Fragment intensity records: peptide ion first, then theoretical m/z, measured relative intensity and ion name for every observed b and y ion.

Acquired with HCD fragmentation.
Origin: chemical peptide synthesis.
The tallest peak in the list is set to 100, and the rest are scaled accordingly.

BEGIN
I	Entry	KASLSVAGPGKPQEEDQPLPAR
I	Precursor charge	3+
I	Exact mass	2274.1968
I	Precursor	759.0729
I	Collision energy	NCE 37
# peak_mz|abundance|label
1279.628|100|y11
681.404|62|y6
553.346|49|y5
343.209|41|y3
1054.516|23|y9
175.119|19|y1
925.474|17|y8
200.139|14|b2
796.431|14|y7
640.318|12|y11++
287.171|11|b3
1182.575|10|y10
781.402|9|y14++
586.356|9|b6
938.482|8|y18++
714.414|8|b8
400.255|8|b4
845.431|8|y16++
809.913|8|y15++
657.393|6|b7
996.584|6|b11
456.293|5|y4
487.287|5|b5
1618.818|5|y15
1561.797|5|y14
1464.744|4|y13
868.489|4|b10
1038.540|4|y20++
1689.855|4|y16
704.365|3|y12++
172.108|2|y3++
894.966|2|y17++
1074.058|2|y21++
1407.723|2|y12
246.156|2|y2
995.024|1|y19++
797.907|1|b16++
END

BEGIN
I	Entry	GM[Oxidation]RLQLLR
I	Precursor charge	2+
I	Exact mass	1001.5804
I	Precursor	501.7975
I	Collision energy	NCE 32
# peak_mz|abundance|label
175.119|100|y1
642.430|34|y5
529.346|20|y4
828.476|16|b7
715.392|11|b6
288.203|11|y2
401.287|10|y3
399.769|8|y6++
414.742|6|b7++
602.308|5|b5
358.200|5|b6++
205.064|3|b2
END

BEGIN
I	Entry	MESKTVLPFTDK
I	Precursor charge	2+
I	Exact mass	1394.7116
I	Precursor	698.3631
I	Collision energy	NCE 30
# peak_mz|abundance|label
607.309|100|y5
920.509|58|y8
568.322|41|y10++
1135.636|34|y10
720.393|29|y6
363.187|28|y3
789.417|28|b7
819.461|27|y7
147.113|26|y1
261.090|16|b2
676.333|16|b6
348.122|13|b3
577.265|12|b5
1134.586|12|b10
262.140|12|y2
1249.613|5|b11
510.256|5|y4
632.843|4|y11++
476.217|4|b4
1264.678|3|y11
1033.539|3|b9
END

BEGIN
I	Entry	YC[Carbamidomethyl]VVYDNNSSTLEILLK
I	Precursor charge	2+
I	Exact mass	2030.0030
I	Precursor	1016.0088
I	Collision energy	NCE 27
# peak_mz|abundance|label
423.170|100|b3
324.101|82|b2
1509.780|68|y13
1346.716|39|y12
522.238|28|b4
1608.848|28|y14
373.281|21|y3
1231.689|19|y11
1003.603|13|y9
260.197|12|y2
1707.916|12|y15
1117.646|11|y10
486.365|11|y4
615.408|10|y5
916.571|8|y8
147.113|7|y1
829.539|5|y7
685.301|5|b5
728.492|5|y6
800.328|4|b6
755.393|3|y13++
854.462|3|y15++
END

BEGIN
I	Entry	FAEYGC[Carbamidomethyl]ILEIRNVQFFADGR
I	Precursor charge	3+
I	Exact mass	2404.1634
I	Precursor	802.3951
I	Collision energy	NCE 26
# peak_mz|abundance|label
947.983|100|y16++
1030.009|95|b17++
1094.036|85|y18++
1029.515|82|y17++
219.113|78|b2
348.155|59|b3
782.915|48|y13++
839.457|27|y14++
919.473|26|y15++
726.373|25|y12++
232.140|24|y2
661.852|22|y11++
1129.555|18|y19++
605.310|14|y10++
712.341|11|y6
511.219|10|b4
565.273|6|y5
728.271|4|b6
568.240|4|b5
939.468|3|y8
418.204|3|y4
920.956|3|b15++
954.439|2|b8
1053.511|2|y9
733.858|2|b12++
175.119|2|y1
1083.482|2|b9
347.167|1|y3
420.704|1|y7++
676.837|1|b11++
END

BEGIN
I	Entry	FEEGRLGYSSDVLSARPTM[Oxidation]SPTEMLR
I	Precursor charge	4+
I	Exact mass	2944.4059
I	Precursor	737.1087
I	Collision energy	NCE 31
# peak_mz|abundance|label
746.866|100|y13++
803.408|99|y14++
890.439|54|y24+++
277.118|42|b2
621.275|31|b11++
1241.543|28|b11
703.350|22|y12++
852.942|21|y15++
933.453|19|y25+++
847.425|16|y23+++
910.456|15|y16++
746.387|13|y6
952.452|13|b8
953.972|8|y17++
175.119|8|y1
789.389|8|b7
1340.612|8|b12
884.437|7|b16++
997.488|6|y18++
833.419|6|y7
419.243|5|y3
373.697|5|y6++
732.367|5|b6
619.283|5|b5
649.334|4|y5
520.246|4|b9++
548.286|4|y4
406.161|4|b3
667.831|4|y11++
1178.554|4|y10
1039.484|4|b9
1126.516|3|b10
670.810|3|b12++
924.439|3|b25+++
589.781|2|y10++
1107.530|2|y20++
727.352|2|b13++
828.418|1|y22+++
636.317|1|y17+++
476.730|1|b8++
310.145|1|b5++
288.203|1|y2
395.198|1|b7++
END

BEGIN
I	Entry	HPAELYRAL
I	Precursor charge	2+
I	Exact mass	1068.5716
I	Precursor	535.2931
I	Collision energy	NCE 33
# peak_mz|abundance|label
932.520|100|y8
835.467|65|y7
235.119|42|b2
764.430|42|y6
469.746|24|b8++
466.764|22|y8++
635.388|19|y5
522.303|11|y4
434.227|3|b7++
132.102|3|y1
203.139|2|y2
359.240|2|y3
548.283|2|b5
435.199|1|b4
306.156|1|b3
711.346|1|b6
END

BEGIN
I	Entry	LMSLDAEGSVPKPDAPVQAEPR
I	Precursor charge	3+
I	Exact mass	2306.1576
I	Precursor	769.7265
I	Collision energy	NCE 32
# peak_mz|abundance|label
1079.548|100|y10
1304.696|100|y12
1032.024|76|y20++
272.172|55|y2
245.132|55|b2
867.468|53|y8
931.966|46|y18++
652.852|44|y12++
332.164|35|b3
874.452|35|y17++
796.431|34|y7
774.412|33|y15++
540.278|24|y10++
838.934|21|y16++
988.508|17|y19++
175.119|12|y1
600.310|12|y5
1097.544|11|y21++
702.386|10|y13++
604.325|8|y11++
982.495|7|y9
1207.643|7|y11
472.251|6|y4
398.719|5|y7++
760.355|5|b7
699.378|4|y6
1547.818|4|y15
401.214|4|y3
434.238|4|y8++
745.902|3|y14++
560.275|3|b5
631.312|2|b6
END

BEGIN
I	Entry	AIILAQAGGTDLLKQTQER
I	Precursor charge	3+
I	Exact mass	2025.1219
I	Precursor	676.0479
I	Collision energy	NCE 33
# peak_mz|abundance|label
808.424|100|y15++
708.876|59|y13++
298.213|55|b3
864.966|53|y16++
673.357|47|y12++
185.128|47|b2
772.905|26|y14++
921.508|26|y17++
789.421|24|y6
661.326|23|y5
175.119|22|y1
902.505|22|y7
1345.707|10|y12
644.846|10|y11++
533.268|10|y4
1416.744|9|y13
1288.686|9|y11
1015.589|8|y8
411.297|8|b4
616.336|7|y10++
508.298|6|y8++
END

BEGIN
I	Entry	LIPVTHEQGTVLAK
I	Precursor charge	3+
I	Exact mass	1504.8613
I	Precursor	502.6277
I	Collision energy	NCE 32
# peak_mz|abundance|label
640.354|100|y12++
542.293|47|y10++
591.828|20|y11++
218.150|20|y2
491.769|20|y9++
227.175|20|b2
845.473|20|y8
147.113|17|y1
1083.579|14|y10
331.234|13|y3
588.372|12|y6
982.532|11|y9
716.430|9|y7
430.302|4|y4
1182.648|2|y11
531.350|1|y5
END

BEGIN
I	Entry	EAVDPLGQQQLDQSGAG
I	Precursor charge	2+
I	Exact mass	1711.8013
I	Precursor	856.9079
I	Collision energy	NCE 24
# peak_mz|abundance|label
415.182|100|b4
1179.600|99|b11
625.319|97|b6
810.399|93|b8
291.130|74|y4
1294.627|58|b12
938.458|57|b9
775.358|56|y8
1066.516|56|b10
201.087|55|b2
300.155|46|b3
1298.634|44|y13
147.076|40|y2
1422.686|38|b13
647.299|36|y7
534.215|35|y6
204.098|33|y3
1088.497|31|y11
682.341|29|b7
903.417|29|y9
419.188|27|y5
1413.661|18|y14
1509.718|15|b14
512.235|9|b5
END